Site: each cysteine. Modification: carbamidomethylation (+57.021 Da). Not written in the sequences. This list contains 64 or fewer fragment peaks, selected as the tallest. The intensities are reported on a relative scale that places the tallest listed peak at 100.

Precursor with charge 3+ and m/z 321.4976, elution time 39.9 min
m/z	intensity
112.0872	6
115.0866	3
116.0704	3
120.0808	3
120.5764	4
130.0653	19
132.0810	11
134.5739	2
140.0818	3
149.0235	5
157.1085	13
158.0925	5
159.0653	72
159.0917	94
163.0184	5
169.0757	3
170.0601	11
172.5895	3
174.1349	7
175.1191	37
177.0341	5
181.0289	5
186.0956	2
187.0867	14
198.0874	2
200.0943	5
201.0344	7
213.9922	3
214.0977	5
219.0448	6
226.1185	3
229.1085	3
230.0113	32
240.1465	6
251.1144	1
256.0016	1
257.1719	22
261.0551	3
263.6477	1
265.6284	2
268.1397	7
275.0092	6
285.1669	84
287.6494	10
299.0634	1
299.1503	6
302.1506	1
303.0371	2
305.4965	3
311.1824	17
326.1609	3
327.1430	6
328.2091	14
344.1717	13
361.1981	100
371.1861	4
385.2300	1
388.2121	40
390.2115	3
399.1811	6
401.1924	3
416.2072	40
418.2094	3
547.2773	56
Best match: RQMWWR
Probability: 80%
Precursor neutral mass: 961.471 Da
Matched peaks:
mz,ion
112.0872,Imm-R-NH3
134.5739,b2-NH3^2+
157.1085,y1-H2O
158.0925,y1-NH3
159.0917,Imm-W
172.5895,y2-NH3^2+
175.1191,y1
200.0943,b3-NH3^2+
257.1719,a2
265.6284,y3-NH3^2+
268.1397,b2-NH3
285.1669,b2
344.1717,y2-NH3
361.1981,y2
388.2121,a3
399.1811,b3-NH3
416.2072,b3
547.2773,y3

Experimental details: Source organism: Homo sapiens. The proteins were cleaved with trypsin. Acquired with HCD fragmentation.